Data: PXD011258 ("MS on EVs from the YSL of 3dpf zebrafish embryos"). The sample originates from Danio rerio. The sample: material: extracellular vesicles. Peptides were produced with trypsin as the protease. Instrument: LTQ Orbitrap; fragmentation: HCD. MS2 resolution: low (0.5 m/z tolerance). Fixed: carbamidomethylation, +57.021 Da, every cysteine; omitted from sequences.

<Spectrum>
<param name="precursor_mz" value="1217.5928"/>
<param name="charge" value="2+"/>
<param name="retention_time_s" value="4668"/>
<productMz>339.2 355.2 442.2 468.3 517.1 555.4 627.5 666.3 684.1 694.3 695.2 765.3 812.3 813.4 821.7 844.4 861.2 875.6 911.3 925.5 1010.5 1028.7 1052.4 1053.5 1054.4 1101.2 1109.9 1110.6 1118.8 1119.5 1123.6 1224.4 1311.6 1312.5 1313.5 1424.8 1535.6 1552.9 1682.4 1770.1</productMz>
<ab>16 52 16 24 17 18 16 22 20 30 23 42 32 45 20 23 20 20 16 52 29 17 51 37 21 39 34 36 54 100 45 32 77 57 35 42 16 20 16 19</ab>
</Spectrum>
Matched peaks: [(694.3, "y7"), (765.3, "y8 +A"), (1052.4, "y11 +GTE"), (1224.4, "y13 +TA"), (1424.8, "y15 +IS"), (1552.9, "y16 +Q"), (1118.8, "y23^2"), (666.3, "b7"), (1010.5, "b10 +SEQ"), (1535.6, "y16-17"), (339.2, "a4"), (1123.6, "y12 or b11"), (1311.6, "y14 or b13"), (1053.5, "y11 iso1")]
Possible identities:
1. VVPAADLSEQISTAGTEASGTGNMK (0.90)
Modifications: none; Mass error: +0.7 ppm; Matched intensity: 39%; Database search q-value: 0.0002; Species: Danio rerio